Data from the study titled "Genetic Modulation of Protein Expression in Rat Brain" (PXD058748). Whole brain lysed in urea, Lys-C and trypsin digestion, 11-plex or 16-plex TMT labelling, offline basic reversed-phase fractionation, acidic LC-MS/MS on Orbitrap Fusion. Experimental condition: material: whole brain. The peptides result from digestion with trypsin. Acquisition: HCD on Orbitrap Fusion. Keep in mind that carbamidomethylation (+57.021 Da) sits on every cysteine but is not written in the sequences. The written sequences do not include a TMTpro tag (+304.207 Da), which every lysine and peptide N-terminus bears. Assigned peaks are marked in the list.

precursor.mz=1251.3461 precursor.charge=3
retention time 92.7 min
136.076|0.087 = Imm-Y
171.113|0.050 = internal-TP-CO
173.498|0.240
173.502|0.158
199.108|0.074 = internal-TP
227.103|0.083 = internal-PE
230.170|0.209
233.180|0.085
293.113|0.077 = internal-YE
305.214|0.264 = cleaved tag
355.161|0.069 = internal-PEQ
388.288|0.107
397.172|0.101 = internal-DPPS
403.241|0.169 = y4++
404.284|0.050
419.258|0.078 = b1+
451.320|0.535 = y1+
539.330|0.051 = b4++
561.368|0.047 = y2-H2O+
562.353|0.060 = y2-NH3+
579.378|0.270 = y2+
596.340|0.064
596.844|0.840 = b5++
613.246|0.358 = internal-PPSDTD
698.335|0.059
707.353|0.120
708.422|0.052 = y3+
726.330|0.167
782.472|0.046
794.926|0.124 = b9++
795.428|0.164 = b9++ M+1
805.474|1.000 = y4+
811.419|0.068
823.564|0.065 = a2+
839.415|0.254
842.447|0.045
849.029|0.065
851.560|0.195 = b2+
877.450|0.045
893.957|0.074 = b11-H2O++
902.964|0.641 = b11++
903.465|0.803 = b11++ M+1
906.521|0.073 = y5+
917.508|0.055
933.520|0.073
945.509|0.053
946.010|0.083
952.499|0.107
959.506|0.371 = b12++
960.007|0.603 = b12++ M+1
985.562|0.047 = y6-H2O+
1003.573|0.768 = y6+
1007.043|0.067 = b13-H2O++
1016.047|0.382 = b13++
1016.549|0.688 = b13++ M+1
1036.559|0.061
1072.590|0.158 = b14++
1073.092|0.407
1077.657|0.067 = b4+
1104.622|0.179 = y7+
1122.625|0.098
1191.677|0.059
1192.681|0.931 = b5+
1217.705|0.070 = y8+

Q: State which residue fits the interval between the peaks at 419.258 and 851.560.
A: The interval measures 432.302 and matches lysine (K) with a TMTpro tag, residue mass 432.302.

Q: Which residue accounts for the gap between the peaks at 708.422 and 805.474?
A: The distance between the peaks is 97.052, which fits the residue mass of proline (P), 97.053.

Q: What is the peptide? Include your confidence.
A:
- NKPEDPPSDTDILIVYELTPTPEQK: 90%

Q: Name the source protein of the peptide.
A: E3 SUMO-protein ligase RanBP2 (Ranbp2, A0A8I5YC36), residues 2519 to 2543.

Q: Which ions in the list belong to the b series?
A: b1, b2, b4, b5, b9, b11, b12, b13 and b14.

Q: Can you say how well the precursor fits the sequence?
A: Against the calculated m/z of 1251.3536, the error is -6.0 ppm.

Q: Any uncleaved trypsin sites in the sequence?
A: There are none.